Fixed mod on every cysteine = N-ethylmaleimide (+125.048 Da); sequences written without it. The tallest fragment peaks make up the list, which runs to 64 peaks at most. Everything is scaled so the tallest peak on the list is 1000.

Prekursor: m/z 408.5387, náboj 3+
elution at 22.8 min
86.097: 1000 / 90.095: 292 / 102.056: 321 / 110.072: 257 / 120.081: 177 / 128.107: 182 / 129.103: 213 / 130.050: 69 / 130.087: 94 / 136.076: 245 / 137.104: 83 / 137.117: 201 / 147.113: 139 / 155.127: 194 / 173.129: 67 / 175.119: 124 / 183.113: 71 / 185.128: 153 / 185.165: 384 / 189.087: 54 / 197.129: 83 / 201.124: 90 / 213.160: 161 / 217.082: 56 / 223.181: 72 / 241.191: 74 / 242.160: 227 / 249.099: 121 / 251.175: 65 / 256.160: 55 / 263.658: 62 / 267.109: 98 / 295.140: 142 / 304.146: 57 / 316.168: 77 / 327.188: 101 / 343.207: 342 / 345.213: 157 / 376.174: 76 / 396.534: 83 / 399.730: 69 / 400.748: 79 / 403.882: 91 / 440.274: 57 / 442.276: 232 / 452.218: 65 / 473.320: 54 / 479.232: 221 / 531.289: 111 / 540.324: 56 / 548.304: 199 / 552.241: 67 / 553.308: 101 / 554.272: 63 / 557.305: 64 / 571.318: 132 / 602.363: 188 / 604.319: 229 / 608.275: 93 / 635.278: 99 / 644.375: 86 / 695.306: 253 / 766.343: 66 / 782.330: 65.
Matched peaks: 155.127 is y1 | 242.160 is y2 | 343.207 is y3 | 442.276 is y4 | 571.318 is y5 | 267.109 is b2 | 552.241 is b5 | 782.330 is b7 | 137.117 is y1-H2O | 553.308 is y5-H2O | 249.099 is b2-H2O | 635.278 is b6-H2O | 102.056 is a1 | 86.097 is immonium L/I | 110.072 is immonium H
Sequences that fit:
1) EHLDGTEVTSK[Label:13C(6)15N(2)], near certain
Modifications: a heavy SILAC label on K11; Elemental formula: C44[13C]6H82N12[15N]2O21; Calculated monoisotopic mass: 1222.5921 Da; Precursor mass error: +1.8 ppm; Backbone bonds with an ion: 7 of 10; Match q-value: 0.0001; Protein match: Nedd8-activating enzyme E1 regulatory subunit (APP-BP1, Q9VTE9); Protein positions: 199-209; Observed mass: 1222.594 Da; Order taken from the database: E1-H2, L3-G5

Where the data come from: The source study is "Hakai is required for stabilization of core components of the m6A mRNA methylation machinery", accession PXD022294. Species sampled: Drosophila melanogaster. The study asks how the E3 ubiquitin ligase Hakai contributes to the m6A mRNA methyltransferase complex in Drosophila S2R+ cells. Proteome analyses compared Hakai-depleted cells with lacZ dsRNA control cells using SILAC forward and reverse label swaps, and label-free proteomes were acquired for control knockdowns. Proteolysis was carried out with trypsin. Mass spectrometer: Q Exactive Plus. Fragmentation method: HCD.